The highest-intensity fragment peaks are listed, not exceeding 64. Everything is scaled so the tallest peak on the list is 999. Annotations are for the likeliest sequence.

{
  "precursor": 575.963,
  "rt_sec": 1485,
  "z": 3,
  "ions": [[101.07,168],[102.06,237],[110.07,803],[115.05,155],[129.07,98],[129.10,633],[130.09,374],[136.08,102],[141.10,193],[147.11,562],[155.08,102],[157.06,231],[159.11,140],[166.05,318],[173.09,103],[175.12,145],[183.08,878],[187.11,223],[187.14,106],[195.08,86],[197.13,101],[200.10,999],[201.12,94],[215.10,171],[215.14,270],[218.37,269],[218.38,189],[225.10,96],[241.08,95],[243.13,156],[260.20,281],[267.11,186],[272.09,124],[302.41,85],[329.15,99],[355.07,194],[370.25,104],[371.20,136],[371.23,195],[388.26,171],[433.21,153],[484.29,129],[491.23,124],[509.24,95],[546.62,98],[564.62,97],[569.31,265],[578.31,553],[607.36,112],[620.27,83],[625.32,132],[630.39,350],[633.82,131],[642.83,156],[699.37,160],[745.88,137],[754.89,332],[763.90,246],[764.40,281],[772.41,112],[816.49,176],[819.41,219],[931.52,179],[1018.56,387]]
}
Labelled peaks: 101.07: imm(Q), 102.06: imm(E), 110.07: imm(H), 129.10: y1-H2O, 130.09: y1-NH3, 147.11: y1, 159.11: int(SV-CO), 183.08: b2-NH3, 187.11: int(SV), 200.10: b2, 215.14: int(EL-CO), 225.10: int(HS), 243.13: int(EL), 260.20: y2, 267.11: int(EH), 329.15: b3, 370.25: y3-H2O, 371.20: int(K[GG]Q), 371.23: y3-NH3, 388.26: y3, 484.29: int(K[GG]QL), 509.24: int(ELEH), 569.31: y9-H2O++, 578.31: y9++, 630.39: y4, 633.82: y10-H2O++, 642.83: y10++, 699.37: y11++, 754.89: y12-H2O++, 763.90: y12++, 764.40: y12++ 13C, 816.49: y6, 819.41: y13-NH3++, 931.52: y7, 1018.56: y8
Suggested sequence: AQELEHSDSVK[GG]QLK
Assignment confidence: 0.99
PTMs: a diglycine remnant of ubiquitin on K11 | Theoretical neutral mass: 1724.8693 Da | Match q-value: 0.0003 | Taxon: Homo sapiens | Precursor neutral mass: 1724.867 Da | Stretches of unproven order: A1-Q2, S9-V10

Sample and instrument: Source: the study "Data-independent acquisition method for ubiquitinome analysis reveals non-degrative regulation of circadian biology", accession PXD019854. Taxonomy: Homo sapiens. Recorded for this sample: strain: U2OS; material: cells; treatment: MG132 (proteasome inhibitor); dose: 10 µM; time: 4 h; medium: DMEM with 10% fetal bovine serum; extract: diGly (K-ε-GG) antibody enrichment; fraction: pool P2. The proteins underwent trypsin digestion. The instrument in this experiment was Q Exactive; ions were fragmented by HCD.